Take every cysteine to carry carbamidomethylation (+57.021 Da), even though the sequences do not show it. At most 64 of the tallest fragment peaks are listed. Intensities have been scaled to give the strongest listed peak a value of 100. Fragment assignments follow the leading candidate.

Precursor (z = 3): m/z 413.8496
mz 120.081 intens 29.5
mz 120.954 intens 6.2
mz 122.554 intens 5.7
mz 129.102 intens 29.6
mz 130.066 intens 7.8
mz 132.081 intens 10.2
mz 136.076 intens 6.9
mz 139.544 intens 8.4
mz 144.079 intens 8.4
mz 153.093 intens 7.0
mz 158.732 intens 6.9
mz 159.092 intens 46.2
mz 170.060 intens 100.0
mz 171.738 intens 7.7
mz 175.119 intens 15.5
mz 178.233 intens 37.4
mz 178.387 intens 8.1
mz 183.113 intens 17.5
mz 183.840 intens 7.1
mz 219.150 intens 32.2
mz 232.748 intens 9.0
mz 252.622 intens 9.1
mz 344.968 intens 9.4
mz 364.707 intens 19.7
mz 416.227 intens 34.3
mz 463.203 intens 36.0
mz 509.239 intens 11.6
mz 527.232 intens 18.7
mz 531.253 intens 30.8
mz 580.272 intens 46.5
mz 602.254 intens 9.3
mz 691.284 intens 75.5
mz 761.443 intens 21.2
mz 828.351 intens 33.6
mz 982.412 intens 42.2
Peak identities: Imm-W 159.092 | y1 175.119 | y4 416.227 | y8(2+) 463.203 | y10(2+) 527.232 | y5 531.253 | y6 691.284 | y7 828.351 | y9 982.412
Candidate: WAGPHCDGSPR
Est. probability: 99%
Other candidates: none in contention
Mods: only the fixed ones
Share of listed intensity explained: 41%
Backbone bonds with an ion: 8 of 10
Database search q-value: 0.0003
Source protein: poly(ADP-ribose) glycohydrolase (LOC113497259, A0A7E5VW13)
Protein positions: 429-439

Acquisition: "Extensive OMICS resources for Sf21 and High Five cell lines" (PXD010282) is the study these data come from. The study's record names Spodoptera frugiperda and Trichoplusia ni. Experimental condition: strain: High Five; material: cells; extract: tryptic peptides, high pH reversed-phase prefractionated; method: MaxQuant Andromeda peak list, HCD FTMS. Digestion protease: trypsin. Fragment m/z values are singly charged equivalents where a charge could be assigned, and as recorded otherwise.